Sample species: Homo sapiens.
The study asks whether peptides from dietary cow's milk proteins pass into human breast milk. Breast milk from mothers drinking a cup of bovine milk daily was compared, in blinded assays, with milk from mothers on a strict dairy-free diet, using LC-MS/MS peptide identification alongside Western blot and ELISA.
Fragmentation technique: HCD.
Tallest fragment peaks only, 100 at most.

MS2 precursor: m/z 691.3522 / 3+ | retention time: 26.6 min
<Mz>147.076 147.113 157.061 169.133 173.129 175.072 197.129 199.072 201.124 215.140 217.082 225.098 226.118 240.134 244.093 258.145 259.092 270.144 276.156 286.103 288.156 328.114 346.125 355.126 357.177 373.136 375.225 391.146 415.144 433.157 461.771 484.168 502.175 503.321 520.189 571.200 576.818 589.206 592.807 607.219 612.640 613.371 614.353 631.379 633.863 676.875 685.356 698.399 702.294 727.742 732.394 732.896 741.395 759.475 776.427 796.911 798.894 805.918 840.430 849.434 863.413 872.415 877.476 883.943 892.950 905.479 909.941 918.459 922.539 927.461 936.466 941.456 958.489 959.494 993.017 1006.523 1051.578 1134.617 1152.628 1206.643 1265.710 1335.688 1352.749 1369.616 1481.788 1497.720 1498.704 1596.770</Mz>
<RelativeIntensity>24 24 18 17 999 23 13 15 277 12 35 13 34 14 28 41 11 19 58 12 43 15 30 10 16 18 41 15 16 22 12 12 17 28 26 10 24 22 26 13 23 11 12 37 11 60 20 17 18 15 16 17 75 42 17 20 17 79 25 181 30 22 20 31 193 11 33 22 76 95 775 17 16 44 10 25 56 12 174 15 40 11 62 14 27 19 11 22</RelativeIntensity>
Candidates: {"SLSSSEESITEYKQKVEK": "secure"}
PTMs: none; Molecular formula: C88H146N22O35; Calculated monoisotopic mass: 2071.0321 Da; Precursor mass error: +1.3 ppm; Matched intensity: 84%; Bonds covered: 17 of 17; Protein match: Beta-casein (CSN2, P05814); Location: 21-38
Marked peaks: int(SS-CO) 147.08, y1 147.11, int(SS-H2O) 157.06, a2 173.13, int(SS) 175.07, int(IT-H2O) 197.13, int(SE-H2O) 199.07, b2 201.12, int(IT) 215.14, int(SE) 217.08, y2-H2O 258.15, int(EE) 259.09, b3-H2O 270.14, y2 276.16, b3 288.16, int(SEE-H2O) 328.11, int(SEE) 346.13, b4-H2O 357.18, y3 375.23, int(SSSE) 391.15, int(SSEE) 433.16, y7²⁺ 461.77, y4 503.32, y9²⁺ 576.82, y5-H2O 613.37, y5-NH3 614.35, y5 631.38, y11²⁺ 676.88, b7-H2O 702.29, y12-H2O²⁺ 732.39, y12-H2O²⁺ 13C 732.90, y12²⁺ 741.40, y6 759.48, y13-H2O²⁺ 796.91, y13²⁺ 805.92, y14-H2O²⁺ 840.43, y14²⁺ 849.43, y15-H2O²⁺ 883.94, y15²⁺ 892.95, y7 922.54, y16-H2O²⁺ 927.46, y16²⁺ 936.47, y17²⁺ 993.02, y8 1051.58, y9-H2O 1134.62, y9 1152.63, y10 1265.71, y11 1352.75, y12 1481.79